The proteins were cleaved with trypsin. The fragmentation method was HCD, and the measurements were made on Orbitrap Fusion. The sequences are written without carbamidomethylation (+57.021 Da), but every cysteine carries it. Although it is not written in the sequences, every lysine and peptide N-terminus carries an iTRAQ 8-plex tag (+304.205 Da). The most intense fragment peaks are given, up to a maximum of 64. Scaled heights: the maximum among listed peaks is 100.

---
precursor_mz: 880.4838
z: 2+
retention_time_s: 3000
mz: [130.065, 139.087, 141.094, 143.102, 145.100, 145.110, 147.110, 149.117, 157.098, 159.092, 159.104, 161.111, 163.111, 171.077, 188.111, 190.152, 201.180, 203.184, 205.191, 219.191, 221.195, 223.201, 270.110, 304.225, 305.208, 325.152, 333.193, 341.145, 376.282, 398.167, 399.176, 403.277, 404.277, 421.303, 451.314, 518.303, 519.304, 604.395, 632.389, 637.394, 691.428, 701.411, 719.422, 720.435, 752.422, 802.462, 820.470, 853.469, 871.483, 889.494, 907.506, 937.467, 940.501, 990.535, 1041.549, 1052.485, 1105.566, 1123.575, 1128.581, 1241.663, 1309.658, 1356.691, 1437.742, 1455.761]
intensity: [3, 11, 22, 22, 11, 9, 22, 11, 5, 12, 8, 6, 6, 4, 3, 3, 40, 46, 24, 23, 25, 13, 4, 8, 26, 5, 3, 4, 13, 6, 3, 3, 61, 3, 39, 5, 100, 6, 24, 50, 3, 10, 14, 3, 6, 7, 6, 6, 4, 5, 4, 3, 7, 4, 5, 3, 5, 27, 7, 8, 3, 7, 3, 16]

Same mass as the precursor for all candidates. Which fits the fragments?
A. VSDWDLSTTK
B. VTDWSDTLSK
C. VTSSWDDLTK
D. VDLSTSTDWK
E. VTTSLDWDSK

Answer: D
Matched fragment ions of the b and y series: 4 for A, 4 for B, 4 for C, 17 for D and 4 for E.

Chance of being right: 0.99
Fragment matches: 159.092 -> immonium W, 376.282 -> a1, 404.277 -> b1, 451.314 -> y1, 519.304 -> b2, 604.395 -> a3, 632.389 -> b3, 637.394 -> y2, 691.428 -> a4, 701.411 -> b4-H2O, 719.422 -> b4, 752.422 -> y3, 802.462 -> b5-H2O, 820.470 -> b5, 853.469 -> y4, 871.483 -> prec-H2O^2, 889.494 -> b6-H2O, 907.506 -> b6, 940.501 -> y5, 990.535 -> b7-H2O, 1041.549 -> y6, 1105.566 -> b8-H2O, 1123.575 -> b8, 1128.581 -> y7, 1241.663 -> y8, 1309.658 -> b9, 1356.691 -> y9